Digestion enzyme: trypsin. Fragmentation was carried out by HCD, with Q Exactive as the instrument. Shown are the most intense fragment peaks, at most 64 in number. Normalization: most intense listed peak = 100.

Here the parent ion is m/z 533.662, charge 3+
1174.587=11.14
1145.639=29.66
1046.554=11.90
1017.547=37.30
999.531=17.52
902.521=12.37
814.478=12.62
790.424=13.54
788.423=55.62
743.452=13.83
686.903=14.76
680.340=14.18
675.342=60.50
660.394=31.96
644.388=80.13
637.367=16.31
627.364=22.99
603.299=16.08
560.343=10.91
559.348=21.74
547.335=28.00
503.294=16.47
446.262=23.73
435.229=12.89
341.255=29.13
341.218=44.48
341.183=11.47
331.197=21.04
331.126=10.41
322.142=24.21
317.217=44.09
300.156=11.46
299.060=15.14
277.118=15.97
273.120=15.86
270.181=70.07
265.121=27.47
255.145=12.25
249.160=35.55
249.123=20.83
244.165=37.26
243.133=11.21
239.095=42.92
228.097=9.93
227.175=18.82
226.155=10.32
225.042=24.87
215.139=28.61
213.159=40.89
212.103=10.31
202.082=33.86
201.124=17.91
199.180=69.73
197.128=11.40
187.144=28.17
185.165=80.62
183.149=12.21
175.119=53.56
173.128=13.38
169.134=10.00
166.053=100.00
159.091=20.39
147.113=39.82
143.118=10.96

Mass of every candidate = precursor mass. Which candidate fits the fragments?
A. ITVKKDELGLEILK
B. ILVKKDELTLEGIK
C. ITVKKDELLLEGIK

B, i.e. ILVKKDELTLEGIK. The b and y ions that match come to 5 for A, 12 for B and 7 for C.

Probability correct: 99%
Peak identities: 147.11 is y1+, 199.18 is a2+, 227.18 is b2+, 300.16 is internal LEG, 317.22 is y3+, 341.26 is internal LVK, 446.26 is y4+, 559.35 is y5+, 637.37 is y11++, 660.39 is y6+, 686.90 is y12++, 743.45 is y13++, 902.52 is y8+, 999.53 is y9-H2O+, 1017.55 is y9+, 1145.64 is y10+